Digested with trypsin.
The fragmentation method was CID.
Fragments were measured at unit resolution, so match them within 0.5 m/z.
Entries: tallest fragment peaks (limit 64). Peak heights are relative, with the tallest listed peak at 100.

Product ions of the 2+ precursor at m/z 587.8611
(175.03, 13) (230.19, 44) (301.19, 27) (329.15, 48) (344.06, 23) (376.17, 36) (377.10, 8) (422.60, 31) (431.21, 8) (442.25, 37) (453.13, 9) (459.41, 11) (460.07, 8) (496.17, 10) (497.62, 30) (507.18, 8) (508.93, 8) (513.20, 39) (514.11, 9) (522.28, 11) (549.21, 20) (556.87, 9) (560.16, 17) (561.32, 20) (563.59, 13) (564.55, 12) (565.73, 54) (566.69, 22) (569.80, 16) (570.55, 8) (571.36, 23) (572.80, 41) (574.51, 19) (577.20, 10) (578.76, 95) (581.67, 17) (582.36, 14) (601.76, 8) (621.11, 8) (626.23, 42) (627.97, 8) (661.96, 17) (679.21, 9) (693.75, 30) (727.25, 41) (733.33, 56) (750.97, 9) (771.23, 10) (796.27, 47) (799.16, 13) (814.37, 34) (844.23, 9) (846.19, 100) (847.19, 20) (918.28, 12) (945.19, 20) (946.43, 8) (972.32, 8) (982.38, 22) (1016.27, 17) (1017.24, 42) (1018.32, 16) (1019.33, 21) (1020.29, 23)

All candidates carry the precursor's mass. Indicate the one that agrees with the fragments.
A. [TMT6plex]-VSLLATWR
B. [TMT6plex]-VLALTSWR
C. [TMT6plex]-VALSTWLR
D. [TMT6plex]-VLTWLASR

Select B ([TMT6plex]-VLALTSWR). Tally of matched b and y ions: 4 for A, 11 for B, 5 for C and 5 for D.

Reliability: 0.99
Fragment ions: y1 (175.03); a1 (301.19); b1 (329.15); y2-NH3 (344.06); b2 (442.25); b3 (513.20); b3 13C (514.11); y4 (549.21); p-H2O++ (578.76); b4 (626.23); b5 (727.25); y6 (733.33); b6 (814.37); y7 (846.19); y7 13C (847.19); b7-H2O (982.38)